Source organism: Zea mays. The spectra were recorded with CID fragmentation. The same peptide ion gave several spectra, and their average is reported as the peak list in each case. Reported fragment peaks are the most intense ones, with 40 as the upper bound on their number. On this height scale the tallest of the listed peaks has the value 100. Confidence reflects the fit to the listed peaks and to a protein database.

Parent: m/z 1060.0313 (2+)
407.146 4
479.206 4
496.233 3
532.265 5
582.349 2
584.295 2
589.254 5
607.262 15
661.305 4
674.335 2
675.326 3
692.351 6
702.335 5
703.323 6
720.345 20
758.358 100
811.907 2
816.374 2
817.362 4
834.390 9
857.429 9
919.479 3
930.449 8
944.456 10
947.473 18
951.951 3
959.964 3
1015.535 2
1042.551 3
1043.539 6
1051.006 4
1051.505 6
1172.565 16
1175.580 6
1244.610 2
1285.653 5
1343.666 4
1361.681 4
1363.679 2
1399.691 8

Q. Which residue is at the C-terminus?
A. R, that is, arginine.

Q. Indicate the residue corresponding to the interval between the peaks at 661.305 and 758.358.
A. For a gap of 97.053, the match is proline (P), with residue mass 97.053.

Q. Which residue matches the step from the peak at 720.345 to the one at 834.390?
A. The gap is 114.045, which matches asparagine (N), residue mass 114.043.

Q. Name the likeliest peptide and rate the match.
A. SLYDQINLIDSVPEDELR
How sure: confident

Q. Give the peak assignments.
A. [(407.15, "int. YDQ"), (479.21, "b4"), (532.27, "y4"), (589.25, "b5-18"), (607.26, "b5"), (661.31, "y5"), (692.35, "a6"), (702.34, "b6-18"), (703.32, "b6-17"), (720.35, "b6"), (758.36, "y6"), (811.91, "y14-18^2"), (816.37, "b7-18"), (817.36, "b7-17"), (834.39, "b7"), (857.43, "y7"), (919.48, "a8"), (930.45, "b8-17"), (944.46, "y8"), (947.47, "b8"), (959.96, "y16^2"), (1042.55, "b9-18"), (1043.54, "b9-17"), (1051.01, "prec-18^2"), (1051.51, "prec-17^2"), (1172.57, "y10"), (1175.58, "b10"), (1244.61, "b11-18"), (1285.65, "y11"), (1343.67, "b12-18"), (1361.68, "b12"), (1399.69, "y12")]

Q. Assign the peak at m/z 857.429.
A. At m/z 857.429 the ion is y7, which denotes the last 7 residues (VPEDELR), charge 1+.

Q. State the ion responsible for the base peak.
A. m/z 758.358 is labelled y6, which refers to the last 6 residues (PEDELR), charge 1+.